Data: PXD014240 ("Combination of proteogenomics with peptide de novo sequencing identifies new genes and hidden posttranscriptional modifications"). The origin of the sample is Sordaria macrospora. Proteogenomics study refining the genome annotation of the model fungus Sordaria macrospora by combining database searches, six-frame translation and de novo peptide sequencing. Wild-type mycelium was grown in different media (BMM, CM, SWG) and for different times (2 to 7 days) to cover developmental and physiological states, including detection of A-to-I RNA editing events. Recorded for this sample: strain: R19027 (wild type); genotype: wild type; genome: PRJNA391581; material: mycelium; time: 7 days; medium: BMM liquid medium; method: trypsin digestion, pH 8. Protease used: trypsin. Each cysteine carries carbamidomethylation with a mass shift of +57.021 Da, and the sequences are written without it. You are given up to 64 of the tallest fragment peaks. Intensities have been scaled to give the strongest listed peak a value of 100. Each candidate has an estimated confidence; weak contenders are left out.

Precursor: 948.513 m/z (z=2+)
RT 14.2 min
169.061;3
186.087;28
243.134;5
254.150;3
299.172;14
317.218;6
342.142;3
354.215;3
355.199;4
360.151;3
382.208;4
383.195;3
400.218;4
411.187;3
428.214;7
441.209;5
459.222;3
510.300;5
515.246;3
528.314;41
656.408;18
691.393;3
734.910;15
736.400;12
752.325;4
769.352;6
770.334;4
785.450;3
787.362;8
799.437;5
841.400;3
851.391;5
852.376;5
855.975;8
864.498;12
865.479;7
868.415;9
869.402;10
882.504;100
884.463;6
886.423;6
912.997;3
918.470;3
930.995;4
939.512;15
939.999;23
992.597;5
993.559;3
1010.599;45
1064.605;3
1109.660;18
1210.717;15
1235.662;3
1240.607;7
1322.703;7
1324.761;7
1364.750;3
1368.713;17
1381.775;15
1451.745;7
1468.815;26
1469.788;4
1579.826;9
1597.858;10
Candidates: {"ANLESGNTVKPEKPNGIK": "almost certain"}
Modifications: none; Chemical formula: C81H138N24O28; Theoretical neutral mass: 1895.0112 Da; Matched intensity: 86%; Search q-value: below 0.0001; Protein: UDP-N-acetylglucosamine diphosphorylase (SMACR_12608, A0A8S9A7S6); Taxon: Sordaria macrospora; Termini: one end was not made by the enzyme; Order not shown by the fragments: P14-N15, G16-K18
Annotation:
* 169.06 = b2-NH3
* 186.09 = b2
* 243.13 = internal LE
* 299.17 = b3
* 317.22 = y3
* 355.20 = internal KPE
* 360.15 = internal SGNT
* 382.21 = internal PNGI
* 400.22 = a4
* 411.19 = b4-NH3
* 428.21 = b4
* 515.25 = b5
* 528.31 = y5
* 656.41 = y6
* 691.39 = y13^2
* 734.91 = y14^2
* 769.35 = b8-H2O
* 770.33 = b8-NH3
* 785.45 = y7
* 787.36 = b8
* 799.44 = y15^2
* 855.98 = y16^2
* 864.50 = y8-H2O
* 865.48 = y8-NH3
* 868.42 = b9-H2O
* 869.40 = b9-NH3
* 882.50 = y8
* 886.42 = b9
* 913.00 = y17^2
* 939.51 = precursor-H2O^2
* 940.00 = precursor-NH3^2
* 992.60 = y9-H2O
* 993.56 = y9-NH3
* 1010.60 = y9
* 1109.66 = y10
* 1210.72 = y11
* 1240.61 = b12
* 1324.76 = y12
* 1364.75 = y13-NH3
* 1368.71 = b13
* 1381.78 = y13
* 1468.82 = y14
* 1579.83 = b15
* 1597.86 = y15